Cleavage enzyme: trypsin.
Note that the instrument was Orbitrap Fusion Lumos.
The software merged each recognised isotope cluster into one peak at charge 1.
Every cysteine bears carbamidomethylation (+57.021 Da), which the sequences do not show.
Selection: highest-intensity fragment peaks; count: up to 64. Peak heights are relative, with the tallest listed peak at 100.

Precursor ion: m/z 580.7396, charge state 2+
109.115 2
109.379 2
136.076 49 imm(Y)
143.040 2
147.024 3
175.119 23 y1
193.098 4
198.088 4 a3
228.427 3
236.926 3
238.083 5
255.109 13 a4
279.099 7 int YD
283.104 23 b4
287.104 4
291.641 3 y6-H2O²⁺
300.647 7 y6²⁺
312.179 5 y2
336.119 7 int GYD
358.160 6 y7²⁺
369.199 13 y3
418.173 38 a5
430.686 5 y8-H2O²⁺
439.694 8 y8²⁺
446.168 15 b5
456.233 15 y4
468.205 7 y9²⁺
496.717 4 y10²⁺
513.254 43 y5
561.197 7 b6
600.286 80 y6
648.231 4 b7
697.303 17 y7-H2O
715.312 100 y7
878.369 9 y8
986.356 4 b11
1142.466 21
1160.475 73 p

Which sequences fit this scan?
1. [-17.0265]-QGGGYDSGSGHR, near certain, 99%

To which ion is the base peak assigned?
m/z 715.312, ion y7, the last 7 residues (DSGSGHR), charge 1+.

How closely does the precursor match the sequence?
Calc. m/z 580.7394, error +0.3 ppm.